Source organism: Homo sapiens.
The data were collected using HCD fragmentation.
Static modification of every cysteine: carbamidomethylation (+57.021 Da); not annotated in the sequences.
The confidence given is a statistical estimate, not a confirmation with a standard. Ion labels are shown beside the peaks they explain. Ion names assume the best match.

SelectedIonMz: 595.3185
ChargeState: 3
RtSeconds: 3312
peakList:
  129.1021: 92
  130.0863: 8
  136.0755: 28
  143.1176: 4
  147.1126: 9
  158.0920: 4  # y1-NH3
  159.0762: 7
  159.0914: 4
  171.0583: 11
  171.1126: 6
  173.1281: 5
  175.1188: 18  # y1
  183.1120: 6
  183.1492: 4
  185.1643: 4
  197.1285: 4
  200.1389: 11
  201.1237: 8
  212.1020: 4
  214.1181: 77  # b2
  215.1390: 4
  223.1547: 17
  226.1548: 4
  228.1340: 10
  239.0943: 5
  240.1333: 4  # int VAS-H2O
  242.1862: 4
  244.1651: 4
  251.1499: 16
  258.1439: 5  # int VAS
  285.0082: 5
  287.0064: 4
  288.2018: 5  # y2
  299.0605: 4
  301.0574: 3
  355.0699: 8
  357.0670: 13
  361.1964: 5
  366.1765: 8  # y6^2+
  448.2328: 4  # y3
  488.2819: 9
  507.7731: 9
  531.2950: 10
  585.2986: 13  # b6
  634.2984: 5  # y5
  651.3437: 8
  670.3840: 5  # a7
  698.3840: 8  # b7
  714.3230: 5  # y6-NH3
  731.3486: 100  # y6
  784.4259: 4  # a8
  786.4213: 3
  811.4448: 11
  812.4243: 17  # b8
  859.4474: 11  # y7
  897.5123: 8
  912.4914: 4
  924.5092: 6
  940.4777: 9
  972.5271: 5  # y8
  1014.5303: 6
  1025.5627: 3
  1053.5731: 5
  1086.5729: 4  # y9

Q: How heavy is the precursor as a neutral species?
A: 1782.934 Da = 3 × (m/z − 1.00728).

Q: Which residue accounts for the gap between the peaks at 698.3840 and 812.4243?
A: A gap of 114.0403 fits asparagine (N), residue mass 114.0429.

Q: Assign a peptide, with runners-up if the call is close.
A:
  (+43.01)-GLVASNLNLKPGECLR | 99%

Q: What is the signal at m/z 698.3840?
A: The ion observed at m/z 698.3840 is b7. It represents the first 7 residues (GLVASNL), charge 1+.